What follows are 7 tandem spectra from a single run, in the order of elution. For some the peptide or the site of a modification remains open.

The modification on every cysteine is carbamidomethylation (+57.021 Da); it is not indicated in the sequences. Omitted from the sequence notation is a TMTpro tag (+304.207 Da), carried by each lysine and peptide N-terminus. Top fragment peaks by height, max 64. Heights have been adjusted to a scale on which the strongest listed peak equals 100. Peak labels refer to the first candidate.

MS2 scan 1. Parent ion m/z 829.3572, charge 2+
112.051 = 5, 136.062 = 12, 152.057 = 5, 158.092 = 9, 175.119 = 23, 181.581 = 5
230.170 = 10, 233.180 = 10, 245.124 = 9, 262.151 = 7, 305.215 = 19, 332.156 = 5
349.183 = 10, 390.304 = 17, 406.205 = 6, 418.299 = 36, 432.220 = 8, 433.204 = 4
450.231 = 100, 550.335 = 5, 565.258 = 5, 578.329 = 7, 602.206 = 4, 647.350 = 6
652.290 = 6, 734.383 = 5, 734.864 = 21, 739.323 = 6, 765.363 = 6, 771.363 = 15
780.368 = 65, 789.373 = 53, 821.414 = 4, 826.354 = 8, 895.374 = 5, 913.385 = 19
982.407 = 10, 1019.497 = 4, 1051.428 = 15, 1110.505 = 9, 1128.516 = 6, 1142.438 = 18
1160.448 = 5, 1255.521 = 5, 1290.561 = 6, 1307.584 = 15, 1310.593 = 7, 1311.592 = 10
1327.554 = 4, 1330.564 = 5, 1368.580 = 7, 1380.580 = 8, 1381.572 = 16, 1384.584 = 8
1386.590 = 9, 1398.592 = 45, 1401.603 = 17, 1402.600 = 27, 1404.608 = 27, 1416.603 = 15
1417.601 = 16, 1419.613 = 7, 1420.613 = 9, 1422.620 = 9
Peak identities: 175.119 is y1 | 262.151 is y2 | 349.183 is y3 | 450.231 is y4 | 565.258 is y5 | 652.290 is y6 | 739.323 is y7 | 826.354 is y8 | 913.385 is y9 | 418.299 is b1 | 578.329 is b2 | 158.092 is y1-NH3 | 245.124 is y2-NH3 | 332.156 is y3-NH3 | 432.220 is y4-H2O | 433.204 is y4-NH3 | 895.374 is y9-H2O | 982.407 is y10-H3PO4 | 1142.438 is y11-H3PO4 | 647.350 is b3-H3PO4 | 734.383 is b4-H3PO4 | 821.414 is b5-H3PO4 | 1110.505 is b8-H3PO4 | 390.304 is a1 | 550.335 is a2 | 780.368 is p-H3PO4++ | 305.215 is intact tag
Sequences that fit:
1. LCS(+79.97)SSSSDTSSR (confidence 0.95)
Precursor error: +0.7 ppm; Bond coverage: 11 of 11; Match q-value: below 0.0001; Protein match: Zinc finger C3HC-type protein 1 (ZC3HC1, Q86WB0)

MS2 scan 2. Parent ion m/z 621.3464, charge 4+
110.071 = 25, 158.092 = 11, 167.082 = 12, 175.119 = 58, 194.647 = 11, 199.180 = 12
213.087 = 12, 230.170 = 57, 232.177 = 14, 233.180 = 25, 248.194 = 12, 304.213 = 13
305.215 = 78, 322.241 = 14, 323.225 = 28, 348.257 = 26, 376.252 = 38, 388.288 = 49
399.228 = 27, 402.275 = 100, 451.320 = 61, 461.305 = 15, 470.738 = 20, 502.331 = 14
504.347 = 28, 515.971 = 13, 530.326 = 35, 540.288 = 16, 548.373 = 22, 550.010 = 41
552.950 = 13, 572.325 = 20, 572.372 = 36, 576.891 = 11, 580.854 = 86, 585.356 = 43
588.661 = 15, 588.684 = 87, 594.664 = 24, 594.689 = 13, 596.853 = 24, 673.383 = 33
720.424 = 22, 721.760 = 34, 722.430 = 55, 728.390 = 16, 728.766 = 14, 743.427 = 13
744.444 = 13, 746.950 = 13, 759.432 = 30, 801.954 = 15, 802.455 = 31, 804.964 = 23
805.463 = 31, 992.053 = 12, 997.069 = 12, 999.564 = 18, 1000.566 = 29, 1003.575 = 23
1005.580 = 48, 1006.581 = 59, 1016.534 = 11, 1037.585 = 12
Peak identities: 175.119 is y1 | 304.213 is y2++ | 402.275 is y4++ | 376.252 is b1 | 158.092 is y1-NH3 | 673.383 is b4-CH4SO | 1016.534 is b7-CH4SO | 348.257 is a1 | 596.853 is p-H3PO4++++ | 305.215 is intact tag
Sequences that fit:
1. AM(+15.99)VDSQQKS(+79.97)PVKR (confidence 0.50)
2. AM(+15.99)VDS(+79.97)QQKSPVKR (confidence 0.40)
Same sequence; the site is what is uncertain.
Protein match: Dystonin (DST, Q03001)

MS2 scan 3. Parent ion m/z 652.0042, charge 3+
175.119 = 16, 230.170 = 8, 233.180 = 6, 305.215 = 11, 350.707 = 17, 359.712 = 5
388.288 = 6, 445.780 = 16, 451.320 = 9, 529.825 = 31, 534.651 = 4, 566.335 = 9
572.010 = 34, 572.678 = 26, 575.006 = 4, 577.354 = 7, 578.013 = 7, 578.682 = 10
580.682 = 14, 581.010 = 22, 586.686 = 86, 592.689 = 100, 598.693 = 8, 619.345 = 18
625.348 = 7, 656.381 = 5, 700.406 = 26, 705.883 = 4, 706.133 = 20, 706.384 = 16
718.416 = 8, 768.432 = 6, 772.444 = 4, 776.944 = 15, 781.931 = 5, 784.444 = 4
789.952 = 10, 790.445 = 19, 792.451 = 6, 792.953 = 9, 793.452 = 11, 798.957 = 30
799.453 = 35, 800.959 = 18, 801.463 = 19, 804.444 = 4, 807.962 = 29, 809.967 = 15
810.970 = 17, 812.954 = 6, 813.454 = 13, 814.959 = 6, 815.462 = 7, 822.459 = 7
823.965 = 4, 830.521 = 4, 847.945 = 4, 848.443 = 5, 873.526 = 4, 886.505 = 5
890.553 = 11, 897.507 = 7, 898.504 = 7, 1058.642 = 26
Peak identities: 175.119 is y1 | 890.553 is y4 | 445.780 is y4++ | 1058.642 is y6 | 529.825 is y6++ | 873.526 is y4-NH3 | 619.345 is p-H3PO4+++ | 305.215 is intact tag
Sequences that fit:
1. S(+79.97)RTS(+79.97)PAPWKR (confidence 0.55)
2. SRT(+79.97)S(+79.97)PAPWKR (confidence 0.15)
3. S(+79.97)RT(+79.97)SPAPWKR (confidence 0.15)
Same sequence; the site is what is uncertain.
Protein match: Serine/arginine repetitive matrix protein 2 (SRRM2, Q9UQ35)

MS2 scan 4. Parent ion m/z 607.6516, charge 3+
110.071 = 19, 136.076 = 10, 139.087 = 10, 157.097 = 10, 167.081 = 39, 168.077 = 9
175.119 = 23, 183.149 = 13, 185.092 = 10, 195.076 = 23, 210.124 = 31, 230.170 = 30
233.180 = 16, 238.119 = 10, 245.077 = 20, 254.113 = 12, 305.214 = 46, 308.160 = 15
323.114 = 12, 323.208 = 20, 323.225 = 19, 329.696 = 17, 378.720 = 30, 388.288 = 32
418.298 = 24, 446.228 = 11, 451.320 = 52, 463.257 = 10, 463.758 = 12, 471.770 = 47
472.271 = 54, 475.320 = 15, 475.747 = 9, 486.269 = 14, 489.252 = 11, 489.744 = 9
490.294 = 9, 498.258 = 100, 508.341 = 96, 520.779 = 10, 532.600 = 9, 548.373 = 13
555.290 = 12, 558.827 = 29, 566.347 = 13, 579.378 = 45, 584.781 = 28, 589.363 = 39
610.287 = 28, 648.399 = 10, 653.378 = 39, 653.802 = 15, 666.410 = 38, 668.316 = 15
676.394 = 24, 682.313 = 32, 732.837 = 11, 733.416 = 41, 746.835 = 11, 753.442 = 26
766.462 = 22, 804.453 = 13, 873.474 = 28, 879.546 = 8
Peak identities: 451.320 is y1 | 508.341 is y2 | 579.378 is y3 | 666.410 is y4 | 753.442 is y5 | 418.298 is b1 | 475.320 is b2 | 589.363 is b3 | 676.394 is b4 | 733.416 is b5 | 804.453 is b6 | 648.399 is y4-H2O | 873.474 is b7-H3PO4 | 305.214 is intact tag
Sequences that fit:
1. LGNSGAS(+79.97)PSSAGK (confidence 0.99)
Precursor error: +0.2 ppm; Bond coverage: 11 of 12; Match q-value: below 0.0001; Protein match: MAX gene-associated protein (MGA, Q8IWI9)

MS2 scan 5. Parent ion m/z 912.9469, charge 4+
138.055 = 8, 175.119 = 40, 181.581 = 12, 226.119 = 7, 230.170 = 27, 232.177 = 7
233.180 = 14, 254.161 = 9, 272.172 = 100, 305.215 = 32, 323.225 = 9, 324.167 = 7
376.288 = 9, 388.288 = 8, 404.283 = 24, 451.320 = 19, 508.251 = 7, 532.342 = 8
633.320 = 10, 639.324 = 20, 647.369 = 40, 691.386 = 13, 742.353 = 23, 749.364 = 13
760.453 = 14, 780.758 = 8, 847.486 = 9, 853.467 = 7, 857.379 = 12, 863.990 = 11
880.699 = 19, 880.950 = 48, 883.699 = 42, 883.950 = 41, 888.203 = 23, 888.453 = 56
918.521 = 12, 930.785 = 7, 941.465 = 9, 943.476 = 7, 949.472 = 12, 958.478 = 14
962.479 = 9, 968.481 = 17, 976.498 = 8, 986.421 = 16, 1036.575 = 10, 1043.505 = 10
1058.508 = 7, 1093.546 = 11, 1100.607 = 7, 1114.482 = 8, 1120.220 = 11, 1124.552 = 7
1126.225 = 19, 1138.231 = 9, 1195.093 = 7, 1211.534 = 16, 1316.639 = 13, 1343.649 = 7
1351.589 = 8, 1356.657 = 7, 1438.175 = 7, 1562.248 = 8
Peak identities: 175.119 is y1 | 226.119 is y3++ | 508.251 is y4 | 742.353 is y6 | 857.379 is y7 | 986.421 is y8 | 1114.482 is y9 | 1211.534 is y10 | 1036.575 is b10++ | 691.386 is b10+++ | 1100.607 is b11++ | 888.453 is b15+++ | 1351.589 is y12-H3PO4 | 1562.248 is b19-H2O++ | 305.215 is intact tag
Sequences that fit:
1. KNEKAEENTDQAS(+79.97)PQEDYAGFER (confidence 0.90)
Precursor error: +0.6 ppm; Bond coverage: 10 of 22; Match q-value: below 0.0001; Protein match: Midasin (MDN1, Q9NU22)

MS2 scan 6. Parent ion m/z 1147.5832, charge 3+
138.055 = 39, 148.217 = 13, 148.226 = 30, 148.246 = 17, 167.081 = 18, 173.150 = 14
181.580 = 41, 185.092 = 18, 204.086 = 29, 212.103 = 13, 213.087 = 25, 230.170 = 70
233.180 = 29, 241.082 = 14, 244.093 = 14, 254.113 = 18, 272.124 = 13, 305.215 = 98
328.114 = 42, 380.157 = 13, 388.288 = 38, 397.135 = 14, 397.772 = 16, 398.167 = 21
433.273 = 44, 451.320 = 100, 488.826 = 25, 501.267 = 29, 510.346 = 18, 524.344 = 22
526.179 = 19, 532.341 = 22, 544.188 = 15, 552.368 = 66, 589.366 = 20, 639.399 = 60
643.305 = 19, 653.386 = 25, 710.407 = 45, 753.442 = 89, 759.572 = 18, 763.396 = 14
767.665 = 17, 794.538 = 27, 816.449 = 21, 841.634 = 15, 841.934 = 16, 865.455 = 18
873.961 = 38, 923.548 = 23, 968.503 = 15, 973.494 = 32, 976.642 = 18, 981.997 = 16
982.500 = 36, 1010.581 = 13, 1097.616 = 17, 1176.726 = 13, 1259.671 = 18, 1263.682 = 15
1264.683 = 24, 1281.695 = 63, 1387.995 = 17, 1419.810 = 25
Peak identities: 451.320 is y1 | 552.368 is y2 | 639.399 is y3 | 753.442 is y4 | 923.548 is y6 | 1010.581 is y7 | 1097.616 is y8 | 1281.695 is y10 | 794.538 is b2 | 397.772 is b2++ | 1263.682 is y10-H2O | 976.642 is b4-H3PO4 | 488.826 is b4-H3PO4++ | 524.344 is b5-H3PO4++ | 1176.726 is b6-H3PO4 | 653.386 is b7-H3PO4++ | 1419.810 is b8-H3PO4 | 710.407 is b8-H3PO4++ | 816.449 is b10-H3PO4++ | 873.961 is b11-H3PO4++ | 981.997 is b13-H3PO4++ | 167.081 is int(PS-H2O) | 185.092 is int(PS) | 212.103 is int(NP) | 213.087 is int(PD) | 244.093 is int(EN) | 254.113 is int(PSS-H2O) | 272.124 is int(PSS) | 328.114 is int(PDD) | 544.188 is int(PDDSE) | 305.215 is intact tag | 982.500 is b13-H3PO4++ iso1
Sequences that fit:
1. GKLS(+79.97)AEENPDDSEVPSSSGINSTK (confidence 0.99)
Precursor error: +2.9 ppm; Bond coverage: 9 of 23; Protein match: General transcription factor 3C polypeptide 3 (GTF3C3, Q9Y5Q9)

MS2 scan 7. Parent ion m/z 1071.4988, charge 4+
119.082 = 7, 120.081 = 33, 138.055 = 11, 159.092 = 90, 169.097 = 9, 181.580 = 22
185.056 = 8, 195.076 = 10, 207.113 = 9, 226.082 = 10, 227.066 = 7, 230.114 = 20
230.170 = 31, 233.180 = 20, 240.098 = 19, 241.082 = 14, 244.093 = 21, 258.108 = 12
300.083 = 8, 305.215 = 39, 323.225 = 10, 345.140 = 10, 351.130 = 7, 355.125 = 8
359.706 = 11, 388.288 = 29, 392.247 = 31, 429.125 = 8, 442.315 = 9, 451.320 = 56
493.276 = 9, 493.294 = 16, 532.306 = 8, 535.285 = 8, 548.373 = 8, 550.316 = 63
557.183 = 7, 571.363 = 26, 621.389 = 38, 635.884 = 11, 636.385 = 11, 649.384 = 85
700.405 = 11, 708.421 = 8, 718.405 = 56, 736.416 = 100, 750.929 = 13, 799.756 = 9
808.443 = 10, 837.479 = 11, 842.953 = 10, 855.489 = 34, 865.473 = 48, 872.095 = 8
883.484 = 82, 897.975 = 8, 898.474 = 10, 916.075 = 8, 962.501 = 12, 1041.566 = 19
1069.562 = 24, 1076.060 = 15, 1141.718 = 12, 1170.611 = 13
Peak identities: 451.320 is y1 | 442.315 is y2++ | 1141.718 is y5 | 571.363 is y5++ | 635.884 is y6++ | 700.405 is y7++ | 750.929 is y8++ | 808.443 is y9++ | 392.247 is b1 | 493.294 is b2 | 550.316 is b3 | 649.384 is b4 | 736.416 is b5 | 883.484 is b6 | 1069.562 is b7 | 1170.611 is b8 | 842.953 is y10-H3PO4++ | 532.306 is b3-H2O | 718.405 is b5-H2O | 865.473 is b6-H2O | 621.389 is a4 | 708.421 is a5 | 855.489 is a6 | 1041.566 is a7 | 230.114 is int(TQ) | 240.098 is int(EQ-H2O) | 244.093 is int(QD) | 258.108 is int(EQ) | 345.140 is int(TQD) | 120.081 is immonium F | 159.092 is immonium W | 305.215 is intact tag | 636.385 is y6++ iso1
Sequences that fit:
1. STGVSFWTQDSDENEQEQQS(+79.97)DTEEGSNKK (confidence 0.80)
2. STGVSFWTQDS(+79.97)DENEQEQQSDTEEGSNKK (confidence 0.20)
Same sequence; the site is what is uncertain.
Protein match: Protein phosphatase 1 regulatory subunit 12A (PPP1R12A, O14974)

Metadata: The sample under study is from Homo sapiens. Conditions of this sample: material: cortical organoids. The peptides come from proteins digested with trypsin. Fragment spectra were generated by HCD and measured on Orbitrap Fusion Lumos.